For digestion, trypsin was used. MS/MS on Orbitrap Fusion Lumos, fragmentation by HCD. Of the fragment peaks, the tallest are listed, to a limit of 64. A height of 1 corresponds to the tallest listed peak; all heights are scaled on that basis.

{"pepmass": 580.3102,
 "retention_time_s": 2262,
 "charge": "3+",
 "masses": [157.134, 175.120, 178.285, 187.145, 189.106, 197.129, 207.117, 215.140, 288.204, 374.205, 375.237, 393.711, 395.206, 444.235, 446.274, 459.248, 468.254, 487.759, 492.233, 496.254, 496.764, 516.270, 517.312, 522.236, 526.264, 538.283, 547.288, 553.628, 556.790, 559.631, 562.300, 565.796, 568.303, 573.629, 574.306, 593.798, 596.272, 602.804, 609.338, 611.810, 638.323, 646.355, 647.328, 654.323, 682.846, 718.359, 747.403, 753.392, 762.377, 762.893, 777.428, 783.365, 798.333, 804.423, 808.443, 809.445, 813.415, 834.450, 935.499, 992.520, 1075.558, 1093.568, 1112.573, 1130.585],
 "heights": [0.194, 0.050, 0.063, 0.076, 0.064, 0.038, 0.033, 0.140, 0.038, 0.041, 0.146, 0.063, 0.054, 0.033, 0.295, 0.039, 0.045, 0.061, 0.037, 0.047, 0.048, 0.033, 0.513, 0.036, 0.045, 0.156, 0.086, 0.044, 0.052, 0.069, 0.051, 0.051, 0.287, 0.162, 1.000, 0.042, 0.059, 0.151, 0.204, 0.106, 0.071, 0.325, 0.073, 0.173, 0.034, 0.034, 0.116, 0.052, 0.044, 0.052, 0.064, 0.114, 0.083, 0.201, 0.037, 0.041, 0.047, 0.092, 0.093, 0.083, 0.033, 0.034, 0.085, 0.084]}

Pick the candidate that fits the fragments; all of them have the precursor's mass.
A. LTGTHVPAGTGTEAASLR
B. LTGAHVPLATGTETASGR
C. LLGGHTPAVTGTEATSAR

LTGTHVPAGTGTEAASLR, candidate A. The matched b and y ions number 26 for A, 4 for B and 5 for C.

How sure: very high, 99%
Marked peaks:
- 175.120: y1
- 288.204: y2
- 375.237: y3
- 446.274: y4
- 517.312: y5
- 646.355: y6
- 747.403: y7
- 374.205: y7^2+
- 804.423: y8
- 1130.585: y12
- 565.796: y12^2+
- 762.893: y16^2+
- 813.415: y17^2+
- 215.140: b2
- 609.338: b6
- 777.428: b8
- 834.450: b9
- 935.499: b10
- 468.254: b10^2+
- 992.520: b11
- 496.764: b11^2+
- 1093.568: b12
- 547.288: b12^2+
- 611.810: b13^2+
- 647.328: b14^2+
- 682.846: b15^2+
- 393.711: y8-18^2+
- 444.235: y9-18^2+
- 1112.573: y12-18
- 556.790: y12-18^2+
- 197.129: b2-18
- 459.248: b10-18^2+
- 487.759: b11-18^2+
- 1075.558: b12-18
- 538.283: b12-18^2+
- 602.804: b13-18^2+
- 638.323: b14-18^2+
- 187.145: a2
- 574.306: parent-18^3+
- 395.206: int(GTHV)